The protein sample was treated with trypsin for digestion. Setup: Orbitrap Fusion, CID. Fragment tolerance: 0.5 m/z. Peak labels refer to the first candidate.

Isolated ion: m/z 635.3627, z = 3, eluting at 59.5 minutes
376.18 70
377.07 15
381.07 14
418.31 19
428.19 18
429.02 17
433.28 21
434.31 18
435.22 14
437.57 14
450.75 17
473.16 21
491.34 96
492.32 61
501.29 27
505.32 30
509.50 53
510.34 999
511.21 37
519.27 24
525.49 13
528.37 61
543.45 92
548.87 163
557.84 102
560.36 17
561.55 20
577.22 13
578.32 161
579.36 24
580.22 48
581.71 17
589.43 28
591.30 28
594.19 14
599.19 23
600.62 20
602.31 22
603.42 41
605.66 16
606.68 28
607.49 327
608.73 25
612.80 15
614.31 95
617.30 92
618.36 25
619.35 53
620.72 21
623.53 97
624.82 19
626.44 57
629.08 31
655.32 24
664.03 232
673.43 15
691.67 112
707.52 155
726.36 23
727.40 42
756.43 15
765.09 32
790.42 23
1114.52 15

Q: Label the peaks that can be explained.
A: 607.49 is b8^2; 664.03 is b9^2; 548.87 is b7-H2O^2; 578.32 is y3; 707.52 is b10^2; 691.67 is y4; 557.84 is b7^2; 491.34 is y2; 376.18 is y1; 501.29 is b6^2; 579.36 is y3 iso1; 790.42 is y5; 377.07 is y1 iso1

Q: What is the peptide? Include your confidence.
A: (+229.16)-EQENK(+42.01)TLVLSDK(+229.16)
Est. probability: 99%
Next best: none

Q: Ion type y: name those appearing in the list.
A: y1, y2, y3, y4 and y5.

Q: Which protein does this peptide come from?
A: Histone-lysine N-methyltransferase 2C (KMT2C, Q8NEZ4), residues 2798 to 2809.

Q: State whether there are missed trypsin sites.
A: No, none.

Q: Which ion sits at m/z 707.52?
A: Ion b10^2 is the peak at m/z 707.52: the first 10 residues (EQENKTLVLS), charge 2+.